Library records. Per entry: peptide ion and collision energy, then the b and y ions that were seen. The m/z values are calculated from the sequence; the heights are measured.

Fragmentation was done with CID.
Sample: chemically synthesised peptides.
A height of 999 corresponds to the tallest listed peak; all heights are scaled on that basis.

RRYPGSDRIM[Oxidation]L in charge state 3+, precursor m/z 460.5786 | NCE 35
132.102	14 "y1"
157.108	72 "b2++"
238.640	89 "b3++"
279.137	90 "y2"
287.166	18 "b4++"
313.210	54 "b2"
315.677	24 "b5++"
332.178	11 "y5++"
359.193	767 "b6++"
375.694	48 "y6++"
404.205	69 "y7++"
416.707	999 "b7++"
452.731	1 "y8++"
476.273	9 "b3"
494.757	60 "b8++"
534.263	101 "y9++"
548.323	176 "y4"
573.326	47 "b4"
612.314	22 "y10++"
663.349	68 "y5"
717.379	12 "b6"
750.381	62 "y6"
807.403	48 "y7"
832.406	8 "b7"
904.456	62 "y8"
1067.519	12 "y9"

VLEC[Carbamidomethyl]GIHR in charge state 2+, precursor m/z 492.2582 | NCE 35
175.119	83 "y1"
213.160	228 "b2"
241.645	3 "y4++"
312.178	211 "y2"
321.661	40 "y5++"
342.202	63 "b3"
386.182	330 "y6++"
405.202	1 "b7++"
425.262	58 "y3"
442.724	606 "y7++"
482.283	202 "y4"
502.233	14 "b4"
559.254	31 "b5"
642.314	532 "y5"
672.339	60 "b6"
771.357	999 "y6"
809.397	171 "b7"
884.441	46 "y7"

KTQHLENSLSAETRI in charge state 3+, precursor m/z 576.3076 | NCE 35
230.150	5 "b2"
248.137	1 "b4++"
288.203	12 "y2"
295.169	2 "y5++"
304.679	8 "b5++"
338.685	32 "y6++"
358.208	10 "b3"
369.201	56 "b6++"
389.251	159 "y3"
395.227	21 "y7++"
426.222	64 "b7++"
438.743	7 "y8++"
469.738	258 "b8++"
495.267	78 "b4"
518.293	283 "y4"
526.280	962 "b9++"
560.286	26 "y10++"
569.796	221 "b10++"
589.330	277 "y5"
605.315	137 "b11++"
608.352	43 "b5"
616.828	13 "y11++"
669.836	75 "b12++"
676.362	999 "y6"
685.357	52 "y12++"
720.360	33 "b13++"
737.394	43 "b6"
749.386	10 "y13++"
789.446	95 "y7"
798.410	62 "b14++"
799.910	78 "y14++"
851.437	19 "b7"
876.479	45 "y8"
938.469	35 "b8"
990.521	31 "y9"
1051.553	28 "b9"
1119.564	6 "y10"
1138.585	2 "b10"
1209.622	1 "b11"
1232.648	2 "y11"
1369.707	1 "y12"

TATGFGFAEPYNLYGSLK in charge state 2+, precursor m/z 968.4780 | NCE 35
274.140	1 "b3"
331.161	4 "b4"
347.229	11 "y3"
404.250	51 "y4"
478.230	21 "b5"
527.782	4 "y9++"
535.251	14 "b6"
567.314	78 "y5"
592.303	3 "y10++"
627.822	1 "y11++"
680.398	34 "y6"
682.320	62 "b7"
701.356	7 "y12++"
753.357	83 "b8"
794.441	60 "y7"
803.401	35 "y14++"
831.912	86 "y15++"
882.399	500 "b9"
882.436	500 "y16++"
917.954	10 "y17++"
957.504	16 "y8"
979.452	2 "b10"
1054.557	999 "y9"
1142.515	22 "b11"
1183.599	457 "y10"
1254.636	412 "y11"
1256.558	97 "b12"
1369.642	44 "b13"
1401.705	103 "y12"
1458.726	234 "y13"
1532.706	50 "b14"
1589.727	6 "b15"
1605.795	15 "y14"
1662.816	8 "y15"
1676.759	7 "b16"
1763.864	3 "y16"
1789.843	8 "b17"

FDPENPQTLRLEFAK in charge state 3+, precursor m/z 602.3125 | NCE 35
183.113	1 "y3++"
218.150	7 "y2"
263.103	133 "b2"
304.176	1 "y5++"
360.155	3 "b3"
365.218	4 "y3"
382.227	1 "y6++"
438.769	2 "y7++"
489.198	11 "b4"
489.293	11 "y8++"
494.261	2 "y4"
553.322	41 "y9++"
603.241	1 "b5"
607.345	1 "y5"
656.338	1 "b11++"
658.870	71 "y11++"
700.294	3 "b6"
723.391	42 "y12++"
763.446	8 "y6"
771.917	999 "y13++"
828.352	2 "b7"
829.431	52 "y14++"
829.912	52 "b14++"
876.530	2 "y7"
929.400	1 "b8"
977.578	4 "y8"
1042.484	1 "b9"
1105.636	1 "y9"
1202.689	1 "y10"

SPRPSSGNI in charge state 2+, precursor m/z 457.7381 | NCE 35
132.102	29 "y1"
185.092	25 "b2"
219.627	1 "b4++"
246.145	90 "y2"
263.143	1 "b5++"
303.166	40 "y3"
306.659	9 "b6++"
335.169	19 "b7++"
341.193	373 "b3"
365.696	38 "y7++"
390.198	47 "y4"
392.191	999 "b8++"
414.222	63 "y8++"
438.246	14 "b4"
477.230	3 "y5"
525.278	127 "b5"
574.283	356 "y6"
612.310	159 "b6"
669.331	256 "b7"
730.384	58 "y7"
783.374	713 "b8"
827.437	4 "y8"